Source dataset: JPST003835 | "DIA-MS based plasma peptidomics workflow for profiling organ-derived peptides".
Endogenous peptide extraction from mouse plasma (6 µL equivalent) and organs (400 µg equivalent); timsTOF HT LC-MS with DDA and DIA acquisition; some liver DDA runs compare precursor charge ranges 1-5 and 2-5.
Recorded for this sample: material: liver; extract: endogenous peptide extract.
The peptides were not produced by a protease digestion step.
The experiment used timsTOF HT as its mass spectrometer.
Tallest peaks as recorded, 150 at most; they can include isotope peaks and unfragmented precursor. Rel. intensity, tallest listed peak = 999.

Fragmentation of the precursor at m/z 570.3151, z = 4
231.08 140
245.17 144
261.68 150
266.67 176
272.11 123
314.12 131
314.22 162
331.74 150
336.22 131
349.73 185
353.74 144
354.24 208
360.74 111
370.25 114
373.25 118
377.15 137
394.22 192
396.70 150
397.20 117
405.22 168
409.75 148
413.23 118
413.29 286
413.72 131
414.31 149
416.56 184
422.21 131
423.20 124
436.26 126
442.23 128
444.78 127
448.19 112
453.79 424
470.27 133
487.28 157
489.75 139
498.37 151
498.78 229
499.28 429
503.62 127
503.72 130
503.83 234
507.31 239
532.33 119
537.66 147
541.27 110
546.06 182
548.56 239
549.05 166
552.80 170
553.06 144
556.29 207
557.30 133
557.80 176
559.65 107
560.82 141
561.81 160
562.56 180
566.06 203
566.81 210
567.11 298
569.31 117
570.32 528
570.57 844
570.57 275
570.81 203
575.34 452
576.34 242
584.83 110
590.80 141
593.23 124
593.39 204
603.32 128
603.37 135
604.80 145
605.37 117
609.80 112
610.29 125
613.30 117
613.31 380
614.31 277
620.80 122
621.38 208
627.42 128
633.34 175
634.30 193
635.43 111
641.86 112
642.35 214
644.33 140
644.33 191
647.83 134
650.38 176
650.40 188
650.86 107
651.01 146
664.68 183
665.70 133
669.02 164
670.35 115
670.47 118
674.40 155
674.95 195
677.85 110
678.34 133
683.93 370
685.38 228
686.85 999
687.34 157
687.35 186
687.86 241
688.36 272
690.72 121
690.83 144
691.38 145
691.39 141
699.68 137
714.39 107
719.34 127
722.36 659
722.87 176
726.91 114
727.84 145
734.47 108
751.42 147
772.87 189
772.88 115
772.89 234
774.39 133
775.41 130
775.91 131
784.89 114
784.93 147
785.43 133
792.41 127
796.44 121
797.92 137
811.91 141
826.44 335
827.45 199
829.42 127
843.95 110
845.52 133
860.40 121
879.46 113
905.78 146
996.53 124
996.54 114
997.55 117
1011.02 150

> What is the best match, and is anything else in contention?
AHGKKVITAFNDGLNHLDSLK
Estimated probability: 0.99

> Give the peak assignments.
314.22 → int GKK
394.22 → b4
409.75 → b8-NH3 2+
413.29 → int GKKV
413.72 → y7 2+
422.21 → int GLNH
444.78 → b9-H2O 2+
453.79 → b9 2+
470.27 → y8 2+
498.78 → y9 2+
556.29 → y10 2+
566.06 → parent-NH3 4+
570.32 → parent 4+
570.57 → parent 4+ iso1
570.81 → parent 4+ iso2
575.34 → y5
576.34 → y5 iso1
593.39 → a6
603.37 → b6-H2O
604.80 → y11-NH3 2+
613.31 → y11 2+
621.38 → b6
633.34 → b12-NH3 2+
670.35 → b13 2+
677.85 → y12-H2O 2+
678.34 → y12-NH3 2+
686.85 → y12 2+
687.35 → y12 2+ iso1
687.86 → y12 2+ iso2
688.36 → y12 2+ iso3
690.72 → y19 3+
722.36 → y13 2+
726.91 → b14 2+
734.47 → b7
772.89 → y14 2+
775.41 → b15-NH3 2+
775.91 → b15-NH3 2+ iso1
826.44 → y7
829.42 → y15 2+
843.95 → b16-NH3 2+
996.53 → y9